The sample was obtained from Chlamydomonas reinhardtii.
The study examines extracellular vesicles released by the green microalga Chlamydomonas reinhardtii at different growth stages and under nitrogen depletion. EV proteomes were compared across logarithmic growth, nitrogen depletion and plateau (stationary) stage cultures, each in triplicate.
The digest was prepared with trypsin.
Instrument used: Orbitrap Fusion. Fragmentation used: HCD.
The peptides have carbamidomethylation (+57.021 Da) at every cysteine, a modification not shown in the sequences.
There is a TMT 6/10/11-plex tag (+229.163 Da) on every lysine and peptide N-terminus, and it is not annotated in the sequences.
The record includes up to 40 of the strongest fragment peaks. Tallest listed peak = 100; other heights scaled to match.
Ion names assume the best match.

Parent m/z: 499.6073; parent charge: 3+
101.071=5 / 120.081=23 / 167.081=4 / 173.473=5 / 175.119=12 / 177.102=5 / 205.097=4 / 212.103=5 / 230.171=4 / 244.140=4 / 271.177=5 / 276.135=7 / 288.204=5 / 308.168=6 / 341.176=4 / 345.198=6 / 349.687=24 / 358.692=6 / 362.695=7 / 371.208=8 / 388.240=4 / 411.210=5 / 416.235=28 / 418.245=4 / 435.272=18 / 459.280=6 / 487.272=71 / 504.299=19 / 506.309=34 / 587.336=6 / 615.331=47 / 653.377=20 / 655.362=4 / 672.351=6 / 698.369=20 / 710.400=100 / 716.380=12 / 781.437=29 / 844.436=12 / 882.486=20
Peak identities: immonium Q 101.071, immonium F 120.081, y1 175.119, int. GF-CO 177.102, int. GF 205.097, tag ion 230.171, y2-NH3 271.177, int. AGF 276.135, y2 288.204, b1 345.198, a2 388.240, b2 416.235, y3-NH3 418.245, y3 435.272, a3 459.280, b3 487.272, y4 506.309, a4 587.336, b4 615.331, y5 653.377, b5-H2O 698.369, y6 710.400, b5 716.380, y7 781.437, b7 844.436, y8 882.486
Top hit: DAAQTAGFAFLR (0.99)
PTMs: only the fixed ones
Precursor mass error: +1.0 ppm
Matched intensity: 83%
Cleavages seen: 11 of 11
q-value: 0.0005
Source protein: Uncharacterized protein (CHLRE_05g233050v5, A8JG73)
Species: Chlamydomonas reinhardtii